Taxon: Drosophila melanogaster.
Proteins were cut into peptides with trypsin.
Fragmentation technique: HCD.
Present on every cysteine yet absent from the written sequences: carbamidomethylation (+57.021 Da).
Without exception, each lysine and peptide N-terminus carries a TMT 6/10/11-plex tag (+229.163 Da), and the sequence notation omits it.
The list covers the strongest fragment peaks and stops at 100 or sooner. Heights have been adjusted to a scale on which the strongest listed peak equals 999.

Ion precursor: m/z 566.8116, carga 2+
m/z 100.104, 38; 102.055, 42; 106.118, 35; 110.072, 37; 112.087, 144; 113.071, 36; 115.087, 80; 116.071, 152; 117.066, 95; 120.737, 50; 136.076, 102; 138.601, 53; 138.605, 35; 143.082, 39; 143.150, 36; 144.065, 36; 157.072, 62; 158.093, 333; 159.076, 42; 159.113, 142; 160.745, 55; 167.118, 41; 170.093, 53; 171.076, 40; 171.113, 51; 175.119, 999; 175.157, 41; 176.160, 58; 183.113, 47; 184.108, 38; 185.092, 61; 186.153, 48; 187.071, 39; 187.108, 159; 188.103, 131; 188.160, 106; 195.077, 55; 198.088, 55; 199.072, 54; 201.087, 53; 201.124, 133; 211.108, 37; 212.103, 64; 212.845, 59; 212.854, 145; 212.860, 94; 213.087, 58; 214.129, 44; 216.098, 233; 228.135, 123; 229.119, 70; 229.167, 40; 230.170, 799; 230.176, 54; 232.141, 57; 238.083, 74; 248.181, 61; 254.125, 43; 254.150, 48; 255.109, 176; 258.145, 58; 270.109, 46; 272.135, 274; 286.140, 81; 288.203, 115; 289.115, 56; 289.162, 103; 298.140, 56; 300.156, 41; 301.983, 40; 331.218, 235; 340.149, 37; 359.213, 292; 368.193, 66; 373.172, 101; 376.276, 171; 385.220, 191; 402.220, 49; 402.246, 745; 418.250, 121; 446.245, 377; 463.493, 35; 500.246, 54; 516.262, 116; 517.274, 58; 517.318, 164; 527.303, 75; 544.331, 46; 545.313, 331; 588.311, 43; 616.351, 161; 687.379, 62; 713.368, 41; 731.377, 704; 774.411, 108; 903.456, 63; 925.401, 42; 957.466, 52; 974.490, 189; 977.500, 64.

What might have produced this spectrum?
ESVADLNR
P(correct): 99%

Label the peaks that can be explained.
E immonium at 102.06; R-NH3 immonium at 112.09; y1-NH3 at 158.09; internal AD-CO at 159.08; internal SV-CO at 159.11; internal VA at 171.11; y1 at 175.12; internal AD at 187.07; internal SV at 187.11; internal DL-CO at 201.12; internal LN at 228.14; internal DL at 229.12; whole tag at 230.17; internal SVA at 258.15; y2-NH3 at 272.14; internal VAD at 286.14; y2 at 289.16; internal ADL at 300.16; a1 at 331.22; b1 at 359.21; internal SVAD at 373.17; y3-NH3 at 385.22; y3 at 402.25; a2 at 418.25; b2 at 446.25; y4-NH3 at 500.25; y4 at 517.27; a3 at 517.32; b3-H2O at 527.30; b3 at 545.31; y5 at 588.31; b4 at 616.35; y6 at 687.38; b5-H2O at 713.37; b5 at 731.38; y7 at 774.41